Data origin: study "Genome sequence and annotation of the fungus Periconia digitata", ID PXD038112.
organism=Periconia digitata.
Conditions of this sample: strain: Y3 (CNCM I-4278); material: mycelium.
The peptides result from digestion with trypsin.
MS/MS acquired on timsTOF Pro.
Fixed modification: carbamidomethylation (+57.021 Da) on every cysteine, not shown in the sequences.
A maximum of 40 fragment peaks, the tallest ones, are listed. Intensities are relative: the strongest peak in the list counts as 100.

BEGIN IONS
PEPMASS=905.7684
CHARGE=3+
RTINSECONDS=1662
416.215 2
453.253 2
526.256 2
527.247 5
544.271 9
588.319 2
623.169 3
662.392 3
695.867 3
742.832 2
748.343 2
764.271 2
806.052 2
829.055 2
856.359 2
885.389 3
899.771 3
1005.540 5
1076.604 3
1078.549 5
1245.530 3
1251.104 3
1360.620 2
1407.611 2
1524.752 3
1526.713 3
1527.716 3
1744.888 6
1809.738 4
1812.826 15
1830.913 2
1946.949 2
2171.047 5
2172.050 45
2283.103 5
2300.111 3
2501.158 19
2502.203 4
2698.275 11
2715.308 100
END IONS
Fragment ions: 662.39 y6, 1005.54 y9 +DDL, 588.32 y11++ +VA, 695.87 y13++ +TN, 1830.91 y17, 2172.05 y20 +PED, 2300.11 y21 +Q, 2501.16 y23 +SN, 1251.10 y23++, 416.22 b4, 544.27 b5 +Q, 885.39 b8 +PED, 2283.10 y21-NH3, 526.26 b5-H2O, 527.25 b5-NH3, 899.77 prec-H2O+++, 2715.31 prec
Match: TLSNQPEDSPQQTNVADDLPLHAPK (confidence 0.90)
Calculated monoisotopic mass: 2714.3148 Da; Mass error: -11.5 ppm; Intensity explained: 71%; Bonds covered: 8 of 24; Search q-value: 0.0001; Taxon: Periconia digitata; Precursor neutral mass: 2714.283 Da